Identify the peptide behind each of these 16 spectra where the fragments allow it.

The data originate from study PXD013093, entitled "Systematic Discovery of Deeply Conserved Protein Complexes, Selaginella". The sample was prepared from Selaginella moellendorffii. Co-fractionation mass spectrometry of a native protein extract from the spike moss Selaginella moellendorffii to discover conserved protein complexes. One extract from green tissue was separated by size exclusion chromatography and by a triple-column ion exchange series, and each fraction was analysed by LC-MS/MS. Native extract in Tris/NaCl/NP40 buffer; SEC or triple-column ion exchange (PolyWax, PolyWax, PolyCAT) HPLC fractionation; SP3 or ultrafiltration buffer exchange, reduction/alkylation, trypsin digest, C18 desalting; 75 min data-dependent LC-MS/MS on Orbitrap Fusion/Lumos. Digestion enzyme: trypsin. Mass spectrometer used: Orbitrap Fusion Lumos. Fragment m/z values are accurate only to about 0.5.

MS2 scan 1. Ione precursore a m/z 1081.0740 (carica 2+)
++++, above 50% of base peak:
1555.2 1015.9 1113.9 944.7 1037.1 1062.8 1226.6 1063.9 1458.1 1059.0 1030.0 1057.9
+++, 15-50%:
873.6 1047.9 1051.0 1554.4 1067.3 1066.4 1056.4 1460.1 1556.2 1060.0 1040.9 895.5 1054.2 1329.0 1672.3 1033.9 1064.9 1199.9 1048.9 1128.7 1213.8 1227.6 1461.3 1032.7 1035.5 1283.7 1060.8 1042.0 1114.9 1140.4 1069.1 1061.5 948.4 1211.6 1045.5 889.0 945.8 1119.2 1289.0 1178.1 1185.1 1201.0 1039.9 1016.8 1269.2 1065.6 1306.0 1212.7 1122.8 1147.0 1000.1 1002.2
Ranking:
  YGGLVTIEEIAAANGIVDLDK (fairly high, 90%)
Formula: C96H157N23O33
Intensity explained: 23%
Explained peaks: [(873.6, "y8"), (944.7, "y9"), (945.8, "y9 iso1"), (1015.9, "y10"), (1016.8, "y10 iso1"), (1147.0, "b11"), (1199.9, "y12"), (1201.0, "y12 iso1"), (1289.0, "b13"), (1329.0, "y13"), (1458.1, "y14"), (1460.1, "b15"), (1461.3, "b15 iso1"), (1672.3, "y16 or b17")]

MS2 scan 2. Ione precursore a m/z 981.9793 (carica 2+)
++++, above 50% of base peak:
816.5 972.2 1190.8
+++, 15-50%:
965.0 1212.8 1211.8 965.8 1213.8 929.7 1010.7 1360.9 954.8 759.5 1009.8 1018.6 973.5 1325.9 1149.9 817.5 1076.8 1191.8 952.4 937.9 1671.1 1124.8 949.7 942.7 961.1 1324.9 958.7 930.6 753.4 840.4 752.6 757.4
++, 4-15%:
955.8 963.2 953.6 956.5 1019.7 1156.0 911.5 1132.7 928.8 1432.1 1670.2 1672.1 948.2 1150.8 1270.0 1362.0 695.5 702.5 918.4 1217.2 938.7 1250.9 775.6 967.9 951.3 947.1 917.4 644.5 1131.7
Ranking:
  KYEFAISDGGTVNATDFK (high, 99%)
Formula: C88H131N21O30
Intensity explained: 15%
Explained peaks: [(695.5, "y6"), (752.6, "b6"), (918.4, "y17 2+"), (954.8, "b8"), (955.8, "b8 iso1"), (1009.8, "y10"), (1124.8, "y11"), (1211.8, "y12"), (1250.9, "b12-H2O"), (1324.9, "y13")]

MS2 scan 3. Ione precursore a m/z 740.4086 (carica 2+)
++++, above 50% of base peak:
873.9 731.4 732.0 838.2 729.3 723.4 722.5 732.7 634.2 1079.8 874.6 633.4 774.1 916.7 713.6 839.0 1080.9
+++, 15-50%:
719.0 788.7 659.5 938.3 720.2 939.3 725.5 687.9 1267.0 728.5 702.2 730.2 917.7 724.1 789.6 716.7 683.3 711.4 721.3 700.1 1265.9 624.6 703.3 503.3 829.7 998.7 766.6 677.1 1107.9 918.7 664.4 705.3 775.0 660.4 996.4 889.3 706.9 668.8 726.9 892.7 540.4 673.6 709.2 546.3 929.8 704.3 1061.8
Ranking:
  TLSVYKEEGVQVK (fairly high, 90%)
Formula: C66H110N16O22
Intensity explained: 20%
Explained peaks: [(540.4, "y9 2+"), (546.3, "b5-H2O"), (659.5, "y6"), (660.4, "y6 iso1"), (731.4, "prec-H2O 2+"), (788.7, "y7"), (916.7, "y8"), (917.7, "y8 iso1"), (1061.8, "y9-H2O"), (1079.8, "y9"), (1080.9, "y9 iso1"), (1265.9, "y11")]

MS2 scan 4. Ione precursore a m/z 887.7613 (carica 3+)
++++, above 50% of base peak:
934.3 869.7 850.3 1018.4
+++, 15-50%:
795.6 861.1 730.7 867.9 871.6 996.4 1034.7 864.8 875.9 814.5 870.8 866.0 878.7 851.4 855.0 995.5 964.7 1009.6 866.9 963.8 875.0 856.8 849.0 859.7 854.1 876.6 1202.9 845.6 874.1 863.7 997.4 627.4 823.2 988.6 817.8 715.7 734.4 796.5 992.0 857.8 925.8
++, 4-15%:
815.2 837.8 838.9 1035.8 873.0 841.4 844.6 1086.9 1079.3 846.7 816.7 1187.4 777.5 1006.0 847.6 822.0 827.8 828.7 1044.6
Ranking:
  IEESPAPAPAAPAPASESGNGEAAAEAAK (fairly high, 90%)
Formula: C112H177N31O44
Intensity explained: 34%
Explained peaks: [(627.4, "b6"), (730.7, "y16 2+"), (777.5, "b8-H2O"), (795.6, "b8"), (796.5, "b8 iso1"), (814.5, "y18 2+"), (837.8, "b18 2+"), (850.3, "y19 2+"), (934.3, "y21 2+"), (963.8, "b10"), (988.6, "y11"), (1018.4, "y23 2+"), (1034.7, "b11"), (1035.8, "b11 iso1"), (1187.4, "b26 2+")]

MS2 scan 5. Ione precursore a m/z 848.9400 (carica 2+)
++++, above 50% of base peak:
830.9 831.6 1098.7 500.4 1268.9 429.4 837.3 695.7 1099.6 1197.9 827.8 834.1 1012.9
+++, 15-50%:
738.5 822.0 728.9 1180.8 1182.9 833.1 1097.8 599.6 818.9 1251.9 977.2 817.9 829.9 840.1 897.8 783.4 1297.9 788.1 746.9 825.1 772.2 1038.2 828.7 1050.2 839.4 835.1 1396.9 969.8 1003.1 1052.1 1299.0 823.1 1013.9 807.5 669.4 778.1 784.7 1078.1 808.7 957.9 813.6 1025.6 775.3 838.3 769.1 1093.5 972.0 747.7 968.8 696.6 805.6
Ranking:
  WNVDGLNDAIVAPANK (high, 99%)
Formula: C75H117N21O24
Intensity explained: 29%
Explained peaks: [(429.4, "y4"), (500.4, "y5"), (599.6, "y6"), (840.1, "prec-H2O 2+"), (1012.9, "y10"), (1013.9, "y10 iso1"), (1098.7, "b10"), (1099.6, "b10 iso1"), (1182.9, "y12"), (1197.9, "b11"), (1268.9, "b12"), (1297.9, "y13"), (1299.0, "y13 iso1"), (1396.9, "y14")]

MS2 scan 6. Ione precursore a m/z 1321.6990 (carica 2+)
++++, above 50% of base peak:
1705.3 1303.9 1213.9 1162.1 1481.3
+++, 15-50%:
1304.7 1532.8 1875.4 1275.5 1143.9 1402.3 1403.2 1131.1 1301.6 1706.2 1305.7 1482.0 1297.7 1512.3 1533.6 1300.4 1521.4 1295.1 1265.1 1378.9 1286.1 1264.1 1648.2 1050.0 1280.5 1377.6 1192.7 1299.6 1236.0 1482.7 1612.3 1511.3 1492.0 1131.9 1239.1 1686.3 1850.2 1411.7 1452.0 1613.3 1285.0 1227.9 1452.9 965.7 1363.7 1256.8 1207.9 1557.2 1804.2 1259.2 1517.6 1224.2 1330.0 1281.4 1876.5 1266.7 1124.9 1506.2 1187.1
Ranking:
  EINPNTVAVGPVFLSSLADNASLWK (fairly high, 90%)
Formula: C120H188N30O37
Intensity explained: 16%
Explained peaks: [(1143.9, "y22 2+"), (1452.0, "y13 or b14"), (1648.2, "y15"), (1705.3, "y16"), (1706.2, "y16 iso1"), (1804.2, "y17"), (1875.4, "y18"), (1876.5, "y18 iso1")]

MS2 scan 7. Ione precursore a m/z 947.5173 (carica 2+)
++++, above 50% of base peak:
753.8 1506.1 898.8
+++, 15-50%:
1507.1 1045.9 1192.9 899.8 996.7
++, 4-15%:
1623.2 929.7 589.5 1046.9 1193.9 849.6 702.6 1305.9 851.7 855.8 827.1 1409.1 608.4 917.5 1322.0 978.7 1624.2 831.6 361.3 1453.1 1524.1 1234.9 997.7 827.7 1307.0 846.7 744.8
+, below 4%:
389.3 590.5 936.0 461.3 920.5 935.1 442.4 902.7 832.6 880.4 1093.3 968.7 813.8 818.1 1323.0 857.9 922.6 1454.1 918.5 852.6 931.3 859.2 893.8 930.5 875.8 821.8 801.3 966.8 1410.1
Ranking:
  ALGFPSEFFPVLFAVPR (high, 99%)
Formula: C95H136N20O21
Intensity explained: 82%
Explained peaks: [(389.3, "b4"), (442.4, "y4"), (589.5, "y5"), (590.5, "y5 iso1"), (702.6, "b7 or y6"), (753.8, "y13 2+"), (827.1, "y14 2+"), (831.6, "b8-H2O"), (849.6, "b8"), (855.8, "y15 2+"), (898.8, "y8"), (899.8, "y8 iso1"), (968.7, "a9"), (978.7, "b9-H2O"), (996.7, "b9"), (997.7, "b9 iso1"), (1045.9, "y9"), (1046.9, "y9 iso1"), (1192.9, "y10"), (1193.9, "y10 iso1"), (1305.9, "b12"), (1307.0, "b12 iso1"), (1322.0, "y11"), (1323.0, "y11 iso1"), (1409.1, "y12"), (1410.1, "y12 iso1"), (1453.1, "b13"), (1454.1, "b13 iso1"), (1506.1, "y13"), (1507.1, "y13 iso1"), (1524.1, "b14"), (1623.2, "b15"), (1624.2, "b15 iso1")]

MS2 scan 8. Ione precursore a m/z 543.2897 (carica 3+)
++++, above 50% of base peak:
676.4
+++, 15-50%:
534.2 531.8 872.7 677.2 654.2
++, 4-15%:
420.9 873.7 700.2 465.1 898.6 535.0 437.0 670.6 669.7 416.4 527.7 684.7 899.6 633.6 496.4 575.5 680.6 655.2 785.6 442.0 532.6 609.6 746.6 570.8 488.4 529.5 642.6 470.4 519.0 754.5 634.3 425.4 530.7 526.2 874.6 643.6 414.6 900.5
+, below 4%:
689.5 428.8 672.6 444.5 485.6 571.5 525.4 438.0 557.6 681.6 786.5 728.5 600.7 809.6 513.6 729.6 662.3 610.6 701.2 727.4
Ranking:
  FIDHLQQGNSSLLR (fairly high, 90%)
Formula: C71H114N22O22
Intensity explained: 4%
Explained peaks: [(527.7, "b9 2+"), (684.7, "y12 2+"), (689.5, "y6")]

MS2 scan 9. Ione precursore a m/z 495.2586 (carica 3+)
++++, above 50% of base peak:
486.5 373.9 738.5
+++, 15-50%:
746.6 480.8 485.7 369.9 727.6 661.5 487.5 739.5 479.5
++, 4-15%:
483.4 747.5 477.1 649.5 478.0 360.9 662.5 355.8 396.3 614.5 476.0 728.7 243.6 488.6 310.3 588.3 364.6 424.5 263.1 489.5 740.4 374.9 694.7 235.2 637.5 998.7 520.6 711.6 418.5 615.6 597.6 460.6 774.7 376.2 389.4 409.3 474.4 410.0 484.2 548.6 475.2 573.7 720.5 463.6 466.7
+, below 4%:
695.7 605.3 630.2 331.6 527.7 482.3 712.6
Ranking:
  YKVDMTPYPTLR (high, 98%)
Formula: C68H106N16O19S
Intensity explained: 51%
Explained peaks: [(360.9, "b6-H2O 2+"), (369.9, "b6 2+"), (373.9, "y6 2+"), (389.4, "y3"), (418.5, "b7 2+"), (424.5, "y7 2+"), (486.5, "y4"), (487.5, "y4 iso1"), (548.6, "b9 2+"), (637.5, "b5"), (649.5, "y5"), (738.5, "b6"), (739.5, "b6 iso1"), (746.6, "y6"), (747.5, "y6 iso1"), (998.7, "b8")]

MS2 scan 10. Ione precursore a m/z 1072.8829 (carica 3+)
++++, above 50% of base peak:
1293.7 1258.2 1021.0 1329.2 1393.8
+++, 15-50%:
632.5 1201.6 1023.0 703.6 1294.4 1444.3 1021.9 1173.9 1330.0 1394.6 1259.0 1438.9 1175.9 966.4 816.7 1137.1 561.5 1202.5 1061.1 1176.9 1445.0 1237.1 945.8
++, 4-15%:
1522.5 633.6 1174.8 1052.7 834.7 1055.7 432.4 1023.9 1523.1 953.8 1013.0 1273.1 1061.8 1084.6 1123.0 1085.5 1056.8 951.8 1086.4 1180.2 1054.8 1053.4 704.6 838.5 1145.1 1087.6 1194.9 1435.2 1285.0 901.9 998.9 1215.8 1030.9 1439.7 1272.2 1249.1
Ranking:
  LLDPPLHEFLPEGDIDEIVEELAAETGVR (fairly high, 90%)
Formula: C144H226N34O49
Intensity explained: 30%
Explained peaks: [(432.4, "y4"), (561.5, "y5"), (632.5, "y6"), (633.6, "y6 iso1"), (703.6, "y7"), (704.6, "y7 iso1"), (816.7, "y8"), (901.9, "b16 2+"), (945.8, "y9"), (966.4, "b17 2+"), (1023.0, "b18 2+"), (1173.9, "y11"), (1174.8, "y11 iso1"), (1175.9, "b10"), (1176.9, "b10 iso1"), (1249.1, "b22-H2O 2+"), (1329.2, "b24 2+"), (1435.2, "b26-H2O 2+")]

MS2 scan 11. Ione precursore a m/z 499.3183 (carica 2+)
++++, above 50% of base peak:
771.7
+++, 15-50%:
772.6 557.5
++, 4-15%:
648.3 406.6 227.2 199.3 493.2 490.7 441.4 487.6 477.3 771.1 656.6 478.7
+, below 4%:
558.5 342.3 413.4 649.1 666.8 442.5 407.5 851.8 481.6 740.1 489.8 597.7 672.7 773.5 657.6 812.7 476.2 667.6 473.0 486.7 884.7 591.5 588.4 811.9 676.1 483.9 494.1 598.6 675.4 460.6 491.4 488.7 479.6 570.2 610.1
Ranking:
  LIDVPSLIK (high, 99%)
Formula: C47H84N10O13
Intensity explained: 65%
Explained peaks: [(199.3, "a2"), (227.2, "b2"), (342.3, "b3"), (413.4, "a4"), (441.4, "b4"), (490.7, "prec-H2O 2+"), (557.5, "y5"), (558.5, "y5 iso1"), (656.6, "y6"), (657.6, "y6 iso1"), (771.7, "y7"), (772.6, "y7 iso1"), (851.8, "b8")]

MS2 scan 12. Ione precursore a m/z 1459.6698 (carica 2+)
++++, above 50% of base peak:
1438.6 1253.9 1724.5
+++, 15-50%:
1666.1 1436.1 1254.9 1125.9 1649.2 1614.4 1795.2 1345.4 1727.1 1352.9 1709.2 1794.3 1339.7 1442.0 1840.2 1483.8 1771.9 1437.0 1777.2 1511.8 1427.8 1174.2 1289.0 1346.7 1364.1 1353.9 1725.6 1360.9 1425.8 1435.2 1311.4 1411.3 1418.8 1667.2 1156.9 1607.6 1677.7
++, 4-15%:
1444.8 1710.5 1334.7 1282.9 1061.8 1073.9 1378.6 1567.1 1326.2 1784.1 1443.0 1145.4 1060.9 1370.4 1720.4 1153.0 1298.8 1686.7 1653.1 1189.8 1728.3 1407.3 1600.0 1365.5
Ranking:
  TEVFSSIDSILNEMVQSEQLGEAMSSS (low, 60%)
  something else (low, 40%)
Explained peaks: [(1061.8, "b10-H2O"), (1125.9, "y11"), (1253.9, "y12"), (1254.9, "y12 iso1"), (1289.0, "b12-H2O"), (1352.9, "y13"), (1353.9, "y13 iso1"), (1436.1, "b13"), (1437.0, "b13 iso1"), (1567.1, "b14"), (1649.2, "b15-NH3"), (1666.1, "b15"), (1667.2, "b15 iso1"), (1727.1, "y16"), (1728.3, "y16 iso1"), (1777.2, "b16-NH3"), (1794.3, "b16"), (1795.2, "b16 iso1"), (1840.2, "y17")]

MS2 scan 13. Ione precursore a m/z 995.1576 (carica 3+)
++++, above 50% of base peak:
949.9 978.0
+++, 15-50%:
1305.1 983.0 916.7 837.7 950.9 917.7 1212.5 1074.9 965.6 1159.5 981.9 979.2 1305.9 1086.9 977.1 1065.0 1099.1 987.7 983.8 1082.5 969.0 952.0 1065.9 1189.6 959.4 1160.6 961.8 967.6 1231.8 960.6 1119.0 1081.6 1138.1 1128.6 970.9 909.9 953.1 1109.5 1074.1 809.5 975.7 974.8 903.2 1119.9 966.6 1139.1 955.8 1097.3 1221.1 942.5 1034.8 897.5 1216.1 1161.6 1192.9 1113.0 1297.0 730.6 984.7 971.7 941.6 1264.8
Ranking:
  AGFYDIGIGAGLESM[Oxidation]TANLVAWEGSVNPK (fairly high, 90%)
Formula: C133H203N33O43S
Intensity explained: 26%
Explained peaks: [(730.6, "y7"), (837.7, "b8"), (916.7, "y8"), (949.9, "b19 2+"), (965.6, "b10"), (966.6, "b10 iso1"), (981.9, "y18 2+"), (987.7, "y9"), (1034.8, "b21 2+"), (1086.9, "y10"), (1159.5, "y23 2+"), (1216.1, "y24 2+"), (1305.1, "b26-H2O 2+")]

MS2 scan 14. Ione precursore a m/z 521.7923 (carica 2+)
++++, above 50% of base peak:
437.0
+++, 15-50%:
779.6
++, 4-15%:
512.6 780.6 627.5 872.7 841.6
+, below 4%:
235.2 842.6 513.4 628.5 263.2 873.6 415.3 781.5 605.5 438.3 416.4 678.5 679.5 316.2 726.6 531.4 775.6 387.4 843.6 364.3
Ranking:
  GLPGITIDEK (fairly high, 90%)
Formula: C46H79N11O16
Intensity explained: 62%
Explained peaks: [(437.0, "y8 2+"), (438.3, "b5"), (512.6, "prec-H2O 2+"), (605.5, "y5"), (872.7, "y8"), (873.6, "y8 iso1")]

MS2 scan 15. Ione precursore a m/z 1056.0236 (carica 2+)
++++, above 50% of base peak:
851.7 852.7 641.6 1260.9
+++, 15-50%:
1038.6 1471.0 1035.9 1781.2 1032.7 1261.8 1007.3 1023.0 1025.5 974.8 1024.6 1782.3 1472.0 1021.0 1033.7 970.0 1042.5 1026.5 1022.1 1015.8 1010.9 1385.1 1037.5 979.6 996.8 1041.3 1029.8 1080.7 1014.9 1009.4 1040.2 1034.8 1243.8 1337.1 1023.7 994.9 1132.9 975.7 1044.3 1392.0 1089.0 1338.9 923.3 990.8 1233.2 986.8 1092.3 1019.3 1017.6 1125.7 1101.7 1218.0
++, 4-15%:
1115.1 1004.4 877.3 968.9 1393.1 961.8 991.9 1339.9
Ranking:
  NM[Oxidation]IEDTGSDAPIPLPNVPSK (fairly high, 90%)
Formula: C90H147N23O33S
Intensity explained: 37%
Explained peaks: [(641.6, "y6"), (851.7, "y8"), (852.7, "y8 iso1"), (979.6, "b9"), (1032.7, "b10-H2O"), (1033.7, "b10-H2O iso1"), (1132.9, "y11"), (1243.8, "b12-NH3"), (1260.9, "b12"), (1261.8, "b12 iso1"), (1392.0, "y14"), (1393.1, "y14 iso1"), (1471.0, "b14"), (1472.0, "b14 iso1"), (1781.2, "b17"), (1782.3, "b17 iso1")]

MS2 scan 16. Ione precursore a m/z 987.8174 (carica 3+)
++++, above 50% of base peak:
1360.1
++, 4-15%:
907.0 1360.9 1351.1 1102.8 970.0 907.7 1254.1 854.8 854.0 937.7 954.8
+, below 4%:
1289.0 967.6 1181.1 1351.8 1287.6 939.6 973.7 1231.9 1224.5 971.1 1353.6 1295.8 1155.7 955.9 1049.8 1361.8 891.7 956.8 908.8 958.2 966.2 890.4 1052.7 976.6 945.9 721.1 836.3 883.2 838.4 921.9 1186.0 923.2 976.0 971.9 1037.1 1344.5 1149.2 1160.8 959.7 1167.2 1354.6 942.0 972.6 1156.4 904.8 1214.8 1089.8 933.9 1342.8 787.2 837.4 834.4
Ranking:
  KQEEGASVQSSGHDLIDEWGRPVPDPK (fairly high, 90%)
Formula: C127H197N37O45
Intensity explained: 6%
Explained peaks: [(907.0, "b25 3+ or y16-H2O 2+"), (1155.7, "b21 2+")]